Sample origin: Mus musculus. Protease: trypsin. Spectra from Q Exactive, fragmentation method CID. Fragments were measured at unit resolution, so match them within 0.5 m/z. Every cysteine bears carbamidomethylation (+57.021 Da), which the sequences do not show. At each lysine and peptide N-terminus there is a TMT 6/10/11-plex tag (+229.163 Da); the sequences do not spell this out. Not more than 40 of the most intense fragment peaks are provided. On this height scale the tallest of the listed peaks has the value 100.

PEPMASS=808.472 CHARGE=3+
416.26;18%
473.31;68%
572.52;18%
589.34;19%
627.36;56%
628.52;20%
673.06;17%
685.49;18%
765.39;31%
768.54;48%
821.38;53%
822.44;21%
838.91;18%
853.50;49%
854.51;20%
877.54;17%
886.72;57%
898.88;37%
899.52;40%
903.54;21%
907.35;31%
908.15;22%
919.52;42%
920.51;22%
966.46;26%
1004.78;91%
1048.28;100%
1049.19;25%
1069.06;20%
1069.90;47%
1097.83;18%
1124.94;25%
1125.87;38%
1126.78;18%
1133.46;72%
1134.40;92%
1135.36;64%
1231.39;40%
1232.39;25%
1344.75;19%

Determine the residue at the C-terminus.
Arginine, written R.

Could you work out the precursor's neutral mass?
By the relation M = (m/z − 1.00728) × 3, M is 2422.394 Da.

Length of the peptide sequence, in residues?
18 residues.

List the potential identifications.
VSPNPELLSLLQNAEGKR
Reliability: confident, 99%
Competing matches: none

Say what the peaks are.
589.34 -> y3, 903.54 -> y6, 1344.75 -> y10, 673.06 -> y10++, 899.52 -> y14++, 1004.78 -> y16++, 1048.28 -> y17++, 416.26 -> b2, 627.36 -> b4, 966.46 -> b7, 1124.94 -> b17++, 853.50 -> b6 or b14++, 628.52 -> b4 13C